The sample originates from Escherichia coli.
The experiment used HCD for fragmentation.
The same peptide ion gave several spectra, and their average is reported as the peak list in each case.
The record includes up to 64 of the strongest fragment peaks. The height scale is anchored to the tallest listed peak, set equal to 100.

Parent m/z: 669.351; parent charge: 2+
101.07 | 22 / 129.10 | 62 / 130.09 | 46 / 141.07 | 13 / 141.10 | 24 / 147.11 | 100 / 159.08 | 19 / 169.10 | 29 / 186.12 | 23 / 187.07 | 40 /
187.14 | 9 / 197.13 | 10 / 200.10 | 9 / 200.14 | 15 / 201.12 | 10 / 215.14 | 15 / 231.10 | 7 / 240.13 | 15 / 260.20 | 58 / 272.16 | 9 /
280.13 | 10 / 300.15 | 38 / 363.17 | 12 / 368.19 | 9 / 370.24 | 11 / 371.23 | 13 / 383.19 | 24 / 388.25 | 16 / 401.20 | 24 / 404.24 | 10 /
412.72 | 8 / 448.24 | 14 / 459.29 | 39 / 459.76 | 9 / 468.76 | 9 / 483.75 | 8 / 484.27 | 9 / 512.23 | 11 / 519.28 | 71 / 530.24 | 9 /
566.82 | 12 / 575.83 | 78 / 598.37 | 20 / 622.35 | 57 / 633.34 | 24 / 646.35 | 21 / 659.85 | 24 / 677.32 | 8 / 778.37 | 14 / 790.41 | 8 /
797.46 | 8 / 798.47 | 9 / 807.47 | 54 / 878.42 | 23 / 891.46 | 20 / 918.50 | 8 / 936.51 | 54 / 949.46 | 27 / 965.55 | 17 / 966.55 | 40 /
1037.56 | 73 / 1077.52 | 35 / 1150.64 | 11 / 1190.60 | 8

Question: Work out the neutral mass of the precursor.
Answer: Subtract 1.00728 from the m/z and multiply the result by 2: 1336.687 Da.

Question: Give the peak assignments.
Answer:
* 147.11 = y1 +K
* 260.20 = y2 +I
* 388.25 = y3 +Q
* 459.29 = y4 +A
* 622.35 = y5 +Y
* 187.07 = b2 +AD
* 300.15 = b3 +L
* 401.20 = b4 +T
* 530.24 = b5 +E
* 129.10 = y1-H2O
* 130.09 = y1-NH3
* 370.24 = y3-H2O
* 371.23 = y3-NH3
* 383.19 = b4-H2O
* 512.23 = b5-H2O
* 159.08 = a2
* 272.16 = a3
* 363.17 = internal YAQ
* 101.07 = Imm-Q

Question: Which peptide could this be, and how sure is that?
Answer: ADLTEK[Carboxymethyl]YAQIK
Estimated confidence: secure, 99%
Runners-up: none in contention

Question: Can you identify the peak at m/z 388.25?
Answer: Peak m/z 388.25 -> y3: the last 3 residues (QIK), charge 1+.

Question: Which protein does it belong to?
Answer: 5-methyltetrahydropteroyltriglutamate--homocysteine methyltransferase (metE, P25665), residues 299 to 309.

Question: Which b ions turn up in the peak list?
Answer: b2, b3, b4 and b5.